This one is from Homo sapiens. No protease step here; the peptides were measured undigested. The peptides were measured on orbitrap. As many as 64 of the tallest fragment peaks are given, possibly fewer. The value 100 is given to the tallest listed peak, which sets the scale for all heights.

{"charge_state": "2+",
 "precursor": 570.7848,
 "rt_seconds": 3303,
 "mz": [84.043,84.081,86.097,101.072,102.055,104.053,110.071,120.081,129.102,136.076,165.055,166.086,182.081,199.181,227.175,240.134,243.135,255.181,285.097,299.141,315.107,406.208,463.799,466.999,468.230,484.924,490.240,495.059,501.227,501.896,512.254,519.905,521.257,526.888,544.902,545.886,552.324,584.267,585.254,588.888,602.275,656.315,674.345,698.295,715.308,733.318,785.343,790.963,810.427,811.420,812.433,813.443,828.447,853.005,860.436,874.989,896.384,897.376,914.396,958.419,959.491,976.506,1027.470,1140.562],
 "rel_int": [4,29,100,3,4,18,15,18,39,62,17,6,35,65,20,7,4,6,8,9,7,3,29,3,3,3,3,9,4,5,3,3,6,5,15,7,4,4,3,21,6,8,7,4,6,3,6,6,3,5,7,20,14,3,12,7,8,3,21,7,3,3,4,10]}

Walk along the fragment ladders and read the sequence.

The precursor ion at m/z 570.7848 carries charge 2+, so its neutral mass is 1139.555 Da.

y ions, from the C-terminus, starting at water plus a proton (19.018):
y1 182.081: +163.063 = Y
y? 656.315: +474.234 = a gap (residues unknown)
y? 785.343: +129.028 = E
y? 914.396: +129.053 = E
y? 1027.470: +113.074 = L/I
Final y -> MH+: 113.09 = L/I

b ladder, read from the N-terminal end, beginning with a proton (1.007):
b2 227.175: +226.168 = perhaps L/I + L/I
b? 828.447: +601.272 = a gap (residues unknown)
b? 959.491: +131.044 = M
Step from the final b ion to the whole peptide (MH+ - H2O): 163.06 = Y

Between the cleavages of b 828.447 and y 656.315, by the precursor mass: 343.19 = a gap (residues unknown)

These steps get as far as LLEE[343.19 Da]MY, leaving the gaps open. I and L are not distinguished.

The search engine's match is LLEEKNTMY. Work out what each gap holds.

343.19: KNT, 343.186 by calculation
The whole peptide comes to 1139.553 Da, against 1139.555 measured.

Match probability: 99%
Assignments:
* 86.097 = imm(L/I)
* 199.181 = a2
* 136.076 = imm(Y)
* 182.081 = y1
* 84.081 = imm(K-NH3)
* 914.396 = y7
* 227.175 = b2
* 104.053 = imm(M)
* 828.447 = b7
* 1140.562 = parent
* 656.315 = y5
* 896.384 = y7-H2O
* 785.343 = y6
* 811.420 = b7-NH3
* 84.043 = imm(E-H2O)
* 102.055 = imm(E)
* 243.135 = internal LE
* 1027.470 = y8
* 406.208 = b7-NH3^2
* 810.427 = b7-H2O
* 897.376 = y7-NH3
* 959.491 = b8